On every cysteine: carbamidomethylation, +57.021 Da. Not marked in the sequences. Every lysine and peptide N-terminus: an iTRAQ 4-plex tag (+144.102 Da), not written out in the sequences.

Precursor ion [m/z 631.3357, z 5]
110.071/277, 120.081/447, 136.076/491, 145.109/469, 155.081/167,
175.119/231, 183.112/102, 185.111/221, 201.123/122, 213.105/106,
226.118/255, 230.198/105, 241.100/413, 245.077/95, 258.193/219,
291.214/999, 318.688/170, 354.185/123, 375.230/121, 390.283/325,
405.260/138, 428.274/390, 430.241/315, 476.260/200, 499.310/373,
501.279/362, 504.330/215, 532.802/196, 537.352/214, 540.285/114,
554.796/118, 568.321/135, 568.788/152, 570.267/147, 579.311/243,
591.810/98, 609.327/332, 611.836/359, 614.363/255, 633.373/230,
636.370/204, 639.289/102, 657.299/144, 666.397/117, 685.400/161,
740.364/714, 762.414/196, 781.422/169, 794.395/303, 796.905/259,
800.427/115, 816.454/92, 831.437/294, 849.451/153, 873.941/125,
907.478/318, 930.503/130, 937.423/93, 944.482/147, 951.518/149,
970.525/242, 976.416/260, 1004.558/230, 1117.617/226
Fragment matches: {"y1+": 291.21, "y2+": 428.27, "y3+": 499.31, "y4+": 636.37, "y4++": 318.69, "y5++": 375.23, "y7+": 951.52, "y7++": 476.26, "y8++": 532.80, "y9++": 568.32, "y10++": 611.84, "b3+": 430.24, "b4+": 501.28, "b5+": 614.36, "b6+": 685.40, "b7+": 800.43, "b14++": 740.36, "b15++": 796.91, "b17++": 873.94, "y9-H2O+": 1117.62, "internal PG": 155.08, "internal LS-H2O": 183.11, "internal LS": 201.12, "internal PGA": 226.12, "imm(H)": 110.07, "intact tag": 145.11}
Hits:
1. VADALAN[Deamidated]AAGHLDDLPGALSALSDLHAHK, almost certain, 98%
Modifications: deamidation on N7 | Calculated monoisotopic mass: 3151.6506 Da | Mass error: -2.7 ppm | Matched intensity: 48% | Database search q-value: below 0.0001 | Residues the ladder does not order: V1-D3, A8-D14, P16-G17, A18-L19, S23-D24

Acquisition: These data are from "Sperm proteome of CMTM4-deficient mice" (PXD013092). The sample is from Mus musculus. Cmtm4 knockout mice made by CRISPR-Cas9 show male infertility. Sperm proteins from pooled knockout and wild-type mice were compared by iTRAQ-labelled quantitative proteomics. Sample conditions: material: sperm; itraq mix: Cmtm4 knockout and wild type. Protein cleavage by trypsin. Instrument | Q Exactive.